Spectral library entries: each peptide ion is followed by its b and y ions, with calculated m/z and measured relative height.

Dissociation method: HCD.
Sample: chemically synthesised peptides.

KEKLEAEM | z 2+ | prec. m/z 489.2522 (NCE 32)
(150.058, 100) y1
(258.145, 12) b2
(279.101, 8) y2
(350.138, 3) y3
(350.205, 8) b6++
(386.240, 8) b3
(414.727, 14) b7++
(499.324, 11) b4
(628.366, 22) b5
(699.404, 34) b6
(720.360, 15) y6
(828.446, 41) b7
(849.402, 21) y7

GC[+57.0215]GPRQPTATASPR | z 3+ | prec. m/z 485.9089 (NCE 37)
(175.119, 18) y1
(218.059, 23) b2
(266.148, 1) y5++
(272.172, 18) y2
(275.081, 4) b3
(328.650, 3) b6++
(359.204, 33) y3
(377.177, 4) b7++
(400.717, 2) y8++
(427.701, 4) b8++
(430.241, 53) y4
(528.235, 16) b5
(531.289, 79) y5
(542.797, 2) y10++
(591.323, 25) y11++
(602.326, 100) y6
(619.834, 95) y12++
(656.293, 35) b6
(703.373, 21) y7
(800.426, 22) y8
(854.394, 4) b8
(925.431, 4) b9
(928.485, 6) y9

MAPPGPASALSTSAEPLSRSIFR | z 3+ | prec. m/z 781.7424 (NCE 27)
(175.119, 4) y1
(203.085, 24) b2
(300.138, 13) b3
(397.190, 2) b4
(454.212, 4) b5
(488.290, 15) y8++
(682.370, 50) y12++
(725.886, 5) y13++
(782.428, 27) y14++
(817.947, 3) y15++
(861.463, 5) y16++
(896.981, 2) y17++
(945.508, 19) y18++
(974.018, 19) y19++
(1022.545, 100) y20++
(1071.071, 38) y21++
(1106.590, 4) y22++

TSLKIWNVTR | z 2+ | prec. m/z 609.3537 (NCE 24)
(175.119, 9) y1
(189.087, 9) b2
(276.167, 4) y2
(302.171, 9) b3
(375.235, 4) y3
(430.266, 20) b4
(458.772, 34) y7++
(489.278, 14) y4
(515.314, 44) y8++
(543.350, 43) b5
(558.830, 16) y9++
(675.357, 86) y5
(729.429, 4) b6
(788.441, 100) y6
(916.536, 30) y7
(1029.620, 4) y8
(1043.588, 3) b9

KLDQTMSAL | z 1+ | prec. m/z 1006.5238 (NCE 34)
(203.139, 13) y2
(242.186, 23) b2
(290.171, 14) y3
(357.213, 94) b3
(421.212, 18) y4
(485.272, 52) b4
(586.320, 62) b5
(650.318, 8) y6
(717.360, 92) b6
(804.392, 75) b7
(875.429, 100) b8

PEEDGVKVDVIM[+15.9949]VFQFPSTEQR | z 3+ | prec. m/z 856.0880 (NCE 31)
(175.119, 19) y1
(227.103, 16) b2
(303.178, 6) y2
(356.145, 8) b3
(359.180, 11) y6++
(432.714, 5) y7++
(471.172, 7) b4
(620.300, 5) y5
(627.262, 16) b6
(664.824, 21) b12++
(714.358, 18) b13++
(717.353, 100) y6
(864.421, 44) y7
(970.501, 6) y16++
(992.480, 38) y8
(1068.521, 16) b10
(1139.548, 28) y9
(1170.581, 7) y20++
(1181.605, 14) b11
(1238.616, 8) y10

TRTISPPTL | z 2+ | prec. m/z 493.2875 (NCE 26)
(132.102, 11) y1
(233.150, 1) y2
(258.156, 2) b2
(280.164, 2) b5++
(328.690, 30) b6++
(330.202, 8) y3
(359.204, 1) b3
(377.216, 13) b7++
(427.255, 47) y4
(427.740, 24) b8++
(472.288, 11) b4
(514.287, 4) y5
(559.320, 100) b5
(627.371, 1) y6
(656.373, 4) b6
(728.419, 1) y7
(854.473, 23) b8

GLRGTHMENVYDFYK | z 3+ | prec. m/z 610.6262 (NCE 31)
(147.113, 39) y1
(310.176, 27) y2
(311.675, 63) b6++
(327.214, 3) b3
(377.195, 34) b7++
(417.705, 6) y6++
(441.716, 50) b8++
(457.245, 30) y3
(485.283, 6) b5
(498.738, 75) b9++
(548.272, 56) b10++
(572.271, 16) y4
(622.342, 77) b6
(629.803, 10) b11++
(673.298, 2) y10++
(687.317, 100) b12++
(735.335, 42) y5
(752.332, 2) y12++
(753.382, 11) b7
(760.851, 12) b13++
(834.403, 47) y6
(882.425, 7) b8
(948.446, 36) y7
(996.468, 6) b9
(1077.489, 28) y8
(1095.536, 2) b10
(1208.529, 9) y9
(1373.627, 2) b12

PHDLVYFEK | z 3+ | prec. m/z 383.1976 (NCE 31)
(147.113, 55) y1
(235.119, 94) b2
(276.155, 65) y2
(350.146, 100) b3
(423.224, 72) y3
(463.230, 98) b4
(562.298, 21) b5
(586.287, 88) y4

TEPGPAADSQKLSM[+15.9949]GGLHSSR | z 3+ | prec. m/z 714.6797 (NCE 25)
(231.098, 20) b2
(385.172, 1) b4
(486.242, 1) y4
(530.764, 1) y10++
(702.357, 3) y13++
(713.369, 1) y7
(759.870, 7) y14++
(795.389, 8) y15++
(830.907, 2) y16++
(879.434, 14) y17++
(907.944, 13) y18++
(947.436, 3) y9
(956.471, 100) y19++

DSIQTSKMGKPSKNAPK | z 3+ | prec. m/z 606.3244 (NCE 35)
(147.113, 23) y1
(203.066, 38) b2
(244.166, 59) y2
(315.203, 12) y3
(316.150, 15) b3
(371.216, 71) y7++
(429.246, 11) y4
(435.264, 4) y8++
(444.209, 6) b4
(463.775, 5) y9++
(529.295, 10) y10++
(545.257, 5) b5
(557.341, 6) y5
(593.342, 10) y11++
(636.858, 35) y12++
(644.373, 13) y6
(687.382, 98) y13++
(741.425, 100) y7
(751.411, 83) y14++
(787.404, 6) b15++
(807.953, 18) y15++
(835.930, 3) b16++
(869.520, 3) y8
(891.424, 3) b8
(926.542, 14) y9
(948.445, 3) b9
(1057.582, 11) y10
(1076.541, 5) b10

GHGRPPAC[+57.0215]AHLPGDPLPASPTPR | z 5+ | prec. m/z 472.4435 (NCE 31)
(175.119, 9) y1
(195.088, 4) b2
(225.122, 1) b7+++
(235.640, 11) y4++
(272.172, 9) y2
(279.156, 3) y5++
(347.831, 4) b10+++
(363.201, 18) y7++
(373.219, 6) y3
(385.526, 2) b11+++
(436.884, 4) b13+++
(452.714, 3) b9++
(470.272, 39) y4
(475.226, 100) b14+++
(507.577, 12) b15+++
(521.243, 24) b10++
(545.272, 3) b16+++
(557.304, 29) y5
(577.785, 38) b11++
(602.820, 2) y12++
(628.341, 19) y6
(654.823, 2) b13++
(712.336, 68) b14++
(725.394, 31) y7
(760.862, 12) b15++
(817.404, 6) b16++
(904.421, 3) b9
(1041.479, 2) b10
(1154.564, 3) b11

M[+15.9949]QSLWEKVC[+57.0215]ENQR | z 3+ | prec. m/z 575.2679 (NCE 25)
(175.119, 2) y1
(276.101, 20) b2
(363.133, 6) b3
(403.185, 3) y6++
(417.220, 2) y3
(467.232, 13) y7++
(476.217, 2) b4
(509.755, 2) b8++
(531.753, 19) y8++
(546.263, 7) y4
(624.793, 39) y9++
(681.335, 27) y10++
(706.294, 21) y5
(724.851, 100) y11++
(788.880, 9) y12++
(805.362, 11) y6
(933.457, 3) y7
(1062.500, 2) y8